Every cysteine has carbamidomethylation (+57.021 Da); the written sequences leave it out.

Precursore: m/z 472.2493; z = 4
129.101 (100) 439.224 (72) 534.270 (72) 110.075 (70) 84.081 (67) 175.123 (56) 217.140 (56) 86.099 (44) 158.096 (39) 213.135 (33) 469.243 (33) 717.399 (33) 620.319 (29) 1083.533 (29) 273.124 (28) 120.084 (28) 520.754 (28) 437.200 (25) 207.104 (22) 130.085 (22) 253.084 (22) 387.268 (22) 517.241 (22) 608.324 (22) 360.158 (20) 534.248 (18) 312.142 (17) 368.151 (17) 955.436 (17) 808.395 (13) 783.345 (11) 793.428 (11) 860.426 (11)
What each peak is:
ion	m/z
immonium K-NH3	84.081
immonium L/I	86.099
y2-NH3	273.124
int PFD	360.158
b7^2+	439.224
b4	469.243
y4-NH3	517.241
b8^2+	520.754
y4	534.270
b5-NH3	608.324
b7-NH3	860.426
Candidate: RTPNRHDYALKPFDR
Estimated confidence: very likely, 90%
Modifications: none; Chemical formula: C83H128N28O23; Precursor mass error: -1.4 ppm; Matched intensity: 38%; Cleavages seen: 4 of 14; Taxon: Bacillus subtilis; Observed mass: 1884.968 Da

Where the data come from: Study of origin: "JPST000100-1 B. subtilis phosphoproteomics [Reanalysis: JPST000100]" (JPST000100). The sample originates from Bacillus subtilis. Sample details: extract: phosphopeptide enrichment. The proteins were cleaved with trypsin. The instrument in this experiment was TripleTOF 5600.